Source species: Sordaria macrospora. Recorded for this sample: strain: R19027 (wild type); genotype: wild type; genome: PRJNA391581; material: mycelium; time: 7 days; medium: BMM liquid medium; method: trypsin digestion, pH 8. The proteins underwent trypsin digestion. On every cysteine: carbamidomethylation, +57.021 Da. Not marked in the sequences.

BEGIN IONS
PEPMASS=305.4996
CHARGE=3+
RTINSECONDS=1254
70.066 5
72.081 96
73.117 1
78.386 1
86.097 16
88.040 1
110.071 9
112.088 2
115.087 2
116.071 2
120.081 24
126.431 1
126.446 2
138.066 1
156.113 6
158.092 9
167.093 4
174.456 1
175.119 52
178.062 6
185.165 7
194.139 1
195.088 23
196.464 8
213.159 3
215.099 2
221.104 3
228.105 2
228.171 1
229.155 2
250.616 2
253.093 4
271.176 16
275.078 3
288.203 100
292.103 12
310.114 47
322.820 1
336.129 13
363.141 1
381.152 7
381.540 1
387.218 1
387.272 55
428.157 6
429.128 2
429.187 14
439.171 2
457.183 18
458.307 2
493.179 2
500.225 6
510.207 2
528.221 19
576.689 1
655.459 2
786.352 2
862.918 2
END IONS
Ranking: {"GHDFAVLR": 0.99}
Molecular formula: C41H63N13O11; Calculated mass: 913.4770 Da; Share of listed intensity explained: 86%; Bonds covered: 6 of 7; Observed mass: 913.477 Da; Cleavage: one end was not made by the enzyme; Stretches of unproven order: G1-H2
What each peak is: 72.081 -> imm. V, 86.097 -> imm. L/I, 88.040 -> imm. D, 110.071 -> imm. H, 112.088 -> imm. R-NH3, 120.081 -> imm. F, 158.092 -> y1-NH3+, 167.093 -> a2+, 175.119 -> y1+, 185.165 -> VL-CO internal, 194.139 -> y3++, 195.088 -> b2+, 213.159 -> VL internal, 253.093 -> HD internal, 271.176 -> y2-NH3+, 288.203 -> y2+, 292.103 -> b3-H2O+, 310.114 -> b3+, 387.272 -> y3+, 429.187 -> a4+, 439.171 -> b4-H2O+, 457.183 -> b4+, 458.307 -> y4+, 500.225 -> a5+, 510.207 -> b5-H2O+, 528.221 -> b5+